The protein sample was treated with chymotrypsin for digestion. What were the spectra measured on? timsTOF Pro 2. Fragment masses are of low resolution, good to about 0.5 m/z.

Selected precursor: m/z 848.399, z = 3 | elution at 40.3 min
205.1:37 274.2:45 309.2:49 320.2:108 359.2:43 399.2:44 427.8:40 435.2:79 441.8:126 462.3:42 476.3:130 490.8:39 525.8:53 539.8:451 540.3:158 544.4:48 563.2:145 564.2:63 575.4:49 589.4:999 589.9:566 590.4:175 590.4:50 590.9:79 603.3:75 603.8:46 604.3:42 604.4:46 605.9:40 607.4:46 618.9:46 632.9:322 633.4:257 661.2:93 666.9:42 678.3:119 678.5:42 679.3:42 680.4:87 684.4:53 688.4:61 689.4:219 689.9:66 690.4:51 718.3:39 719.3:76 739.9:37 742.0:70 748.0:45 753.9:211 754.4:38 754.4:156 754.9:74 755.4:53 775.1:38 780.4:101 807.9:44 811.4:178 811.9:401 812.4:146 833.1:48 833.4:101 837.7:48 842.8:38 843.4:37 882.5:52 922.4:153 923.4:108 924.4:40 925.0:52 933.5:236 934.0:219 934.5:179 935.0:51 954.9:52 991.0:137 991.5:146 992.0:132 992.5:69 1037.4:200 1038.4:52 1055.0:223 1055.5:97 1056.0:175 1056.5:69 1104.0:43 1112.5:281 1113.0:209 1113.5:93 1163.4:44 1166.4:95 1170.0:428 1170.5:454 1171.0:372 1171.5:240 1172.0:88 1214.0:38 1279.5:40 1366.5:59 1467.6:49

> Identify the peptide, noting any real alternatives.
#1 KSFIKDYPVVSIEDPFDQDDW - 0.99

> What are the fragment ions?
205.1 y1 | 320.2 y2 | 435.2 y3 | 563.2 y4 | 678.3 y5 | 922.4 y7 | 1037.4 y8 | 1166.4 y9 | 1279.5 y10 | 1366.5 y11 | 476.3 b4 | 719.3 b6 | 882.5 b7 | 441.8 b7++ | 539.8 b9++ | 589.4 b10++ | 632.9 b11++ | 689.4 b12++ | 753.9 b13++ | 811.4 b14++ | 933.5 b16++ | 991.5 b17++ | 1055.0 b18++ | 1112.5 b19++ | 1170.5 b20++ | 780.4 b20+++ | 680.4 b12-H2O++ | 661.2 y5-NH3 or b17+++ | 564.2 y4 iso1 | 923.4 y7 iso1 | 1038.4 y8 iso1

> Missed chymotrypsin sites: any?
2 missed: after F3 and F16.